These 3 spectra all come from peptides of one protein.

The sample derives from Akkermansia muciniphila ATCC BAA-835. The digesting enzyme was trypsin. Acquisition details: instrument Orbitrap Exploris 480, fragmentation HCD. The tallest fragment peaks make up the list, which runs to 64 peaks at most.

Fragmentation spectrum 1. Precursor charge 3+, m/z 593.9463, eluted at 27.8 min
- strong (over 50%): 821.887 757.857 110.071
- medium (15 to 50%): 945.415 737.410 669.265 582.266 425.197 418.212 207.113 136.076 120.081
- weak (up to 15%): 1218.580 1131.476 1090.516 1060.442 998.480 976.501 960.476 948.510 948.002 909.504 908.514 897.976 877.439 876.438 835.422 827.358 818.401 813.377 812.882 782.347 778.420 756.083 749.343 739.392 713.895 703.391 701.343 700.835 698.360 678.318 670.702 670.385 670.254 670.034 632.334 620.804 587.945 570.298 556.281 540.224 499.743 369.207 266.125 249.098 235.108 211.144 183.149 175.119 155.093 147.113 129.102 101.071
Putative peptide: HQNLRADYIEDFCR
Certainty: 99%
Fragment assignments: [(175.119, "y1"), (425.197, "y3"), (540.224, "y4"), (669.265, "y5"), (782.347, "y6"), (945.415, "y7"), (1060.442, "y8"), (1131.476, "y9"), (700.835, "y11++"), (757.857, "y12++"), (821.887, "y13++"), (266.125, "b2"), (835.422, "b7"), (418.212, "b7++"), (998.480, "b8"), (499.743, "b8++"), (556.281, "b9++"), (620.804, "b10++"), (678.318, "b11++"), (749.343, "y12-NH3++"), (812.882, "y13-H2O++"), (813.377, "y13-NH3++"), (249.098, "b2-NH3"), (587.945, "precursor-H2O+++"), (101.071, "immonium Q"), (110.071, "immonium H"), (120.081, "immonium F"), (136.076, "immonium Y"), (701.343, "y11++ isotope")]

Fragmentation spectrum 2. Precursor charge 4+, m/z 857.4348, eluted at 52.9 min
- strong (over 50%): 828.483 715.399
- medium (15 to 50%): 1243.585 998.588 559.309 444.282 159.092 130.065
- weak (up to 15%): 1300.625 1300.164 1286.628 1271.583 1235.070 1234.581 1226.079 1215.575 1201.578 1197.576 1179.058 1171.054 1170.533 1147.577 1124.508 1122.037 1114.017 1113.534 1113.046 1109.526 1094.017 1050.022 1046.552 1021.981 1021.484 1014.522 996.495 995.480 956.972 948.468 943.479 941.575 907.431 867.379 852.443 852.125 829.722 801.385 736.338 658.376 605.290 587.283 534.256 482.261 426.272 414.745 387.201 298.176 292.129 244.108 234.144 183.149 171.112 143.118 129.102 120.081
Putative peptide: FGSLEAMMKEFKAASQGVEGSGWGILGVDPISK
Certainty: 99%
Fragment assignments: [(234.144, "y2"), (444.282, "y4"), (559.309, "y5"), (658.376, "y6"), (715.399, "y7"), (828.483, "y8"), (414.745, "y8++"), (941.575, "y9"), (998.588, "y10"), (943.479, "y19++"), (1014.522, "y21++"), (292.129, "b3"), (534.256, "b5"), (605.290, "b6"), (736.338, "b7"), (867.379, "b8"), (995.480, "b9"), (1124.508, "b10"), (1271.583, "b11"), (907.431, "b17++"), (956.972, "b18++"), (1021.484, "b19++"), (1122.037, "b22++"), (1243.585, "b24++"), (129.102, "y1-H2O"), (426.272, "y4-H2O"), (387.201, "b4-H2O"), (587.283, "b6-H2O"), (948.468, "b18-NH3++"), (1234.581, "b24-H2O++"), (1235.070, "b24-NH3++"), (143.118, "internal GI-CO"), (171.112, "internal GI"), (244.108, "internal GW"), (298.176, "internal PIS"), (120.081, "immonium F"), (159.092, "immonium W"), (1021.981, "b19++ isotope")]

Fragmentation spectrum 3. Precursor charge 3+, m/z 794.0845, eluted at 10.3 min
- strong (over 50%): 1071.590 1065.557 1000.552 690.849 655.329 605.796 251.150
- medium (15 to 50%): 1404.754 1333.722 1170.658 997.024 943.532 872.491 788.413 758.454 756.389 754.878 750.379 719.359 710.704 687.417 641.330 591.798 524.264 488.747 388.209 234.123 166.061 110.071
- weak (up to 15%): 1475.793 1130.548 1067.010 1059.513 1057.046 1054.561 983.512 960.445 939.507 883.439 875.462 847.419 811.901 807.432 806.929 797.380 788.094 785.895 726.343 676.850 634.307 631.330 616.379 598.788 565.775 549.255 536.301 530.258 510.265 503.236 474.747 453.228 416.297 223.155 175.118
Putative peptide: IHHDKHHAAYVAGANAAAEKLR
Certainty: 99%
Fragment assignments: [(175.118, "y1"), (416.297, "y3"), (616.379, "y5"), (687.417, "y6"), (758.454, "y7"), (872.491, "y8"), (943.532, "y9"), (1000.552, "y10"), (1071.590, "y11"), (536.301, "y11++"), (1170.658, "y12"), (1333.722, "y13"), (1404.754, "y14"), (1475.793, "y15"), (806.929, "y16++"), (875.462, "y17++"), (939.507, "y18++"), (997.024, "y19++"), (1065.557, "y20++"), (710.704, "y20+++"), (756.389, "y21+++"), (251.150, "b2"), (388.209, "b3"), (503.236, "b4"), (631.330, "b5"), (453.228, "b7++"), (488.747, "b8++"), (524.264, "b9++"), (605.796, "b10++"), (655.329, "b11++"), (690.849, "b12++"), (719.359, "b13++"), (754.878, "b14++"), (811.901, "b15++"), (847.419, "b16++"), (1054.561, "y11-NH3"), (1057.046, "y20-NH3++"), (750.379, "b6-H2O"), (223.155, "a2"), (788.413, "precursor-NH3+++"), (110.071, "immonium H"), (807.432, "y16++ isotope")]

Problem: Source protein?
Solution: Superoxide dismutase (Amuc_1592, B2ULM5).

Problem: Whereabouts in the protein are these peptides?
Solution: IHHDKHHAAYVAGANAAAEKLR (40-61), FGSLEAMMKEFKAASQGVEGSGWGILGVDPISK (117-149), HQNLRADYIEDFCR (184-197).

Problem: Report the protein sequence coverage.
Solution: 69 of 214 residues, which is 32%.